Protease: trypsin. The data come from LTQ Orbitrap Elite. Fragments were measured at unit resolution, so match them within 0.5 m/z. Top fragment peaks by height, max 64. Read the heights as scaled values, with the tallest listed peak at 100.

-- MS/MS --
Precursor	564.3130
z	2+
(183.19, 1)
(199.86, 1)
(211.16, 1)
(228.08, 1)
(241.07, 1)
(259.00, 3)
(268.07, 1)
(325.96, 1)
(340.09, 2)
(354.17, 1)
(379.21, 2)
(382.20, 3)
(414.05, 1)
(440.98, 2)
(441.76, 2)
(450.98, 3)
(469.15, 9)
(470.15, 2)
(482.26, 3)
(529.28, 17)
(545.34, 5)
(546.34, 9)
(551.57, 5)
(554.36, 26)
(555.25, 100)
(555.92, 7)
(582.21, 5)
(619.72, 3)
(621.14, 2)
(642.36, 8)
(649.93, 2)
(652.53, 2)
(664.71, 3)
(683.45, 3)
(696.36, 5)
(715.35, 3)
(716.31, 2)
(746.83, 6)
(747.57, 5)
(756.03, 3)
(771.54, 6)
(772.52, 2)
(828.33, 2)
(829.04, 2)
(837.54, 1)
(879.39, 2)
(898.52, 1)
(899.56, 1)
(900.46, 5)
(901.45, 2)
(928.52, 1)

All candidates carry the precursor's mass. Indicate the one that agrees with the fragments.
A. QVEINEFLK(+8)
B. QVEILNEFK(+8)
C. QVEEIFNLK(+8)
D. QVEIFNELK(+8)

QVEEIFNLK(+8), candidate C. b and y ion matches: 6 for A, 6 for B, 9 for C and 6 for D.

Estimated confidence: 99%
Marked peaks: 382.20 -> y3 | 529.28 -> y4 | 642.36 -> y5 | 771.54 -> y6 | 900.46 -> y7 | 340.09 -> b3-NH3 | 469.15 -> b4-NH3 | 582.21 -> b5-NH3 | 555.25 -> precursor-H2O++ | 470.15 -> b4-NH3 M+1 | 772.52 -> y6 M+1 | 901.45 -> y7 M+1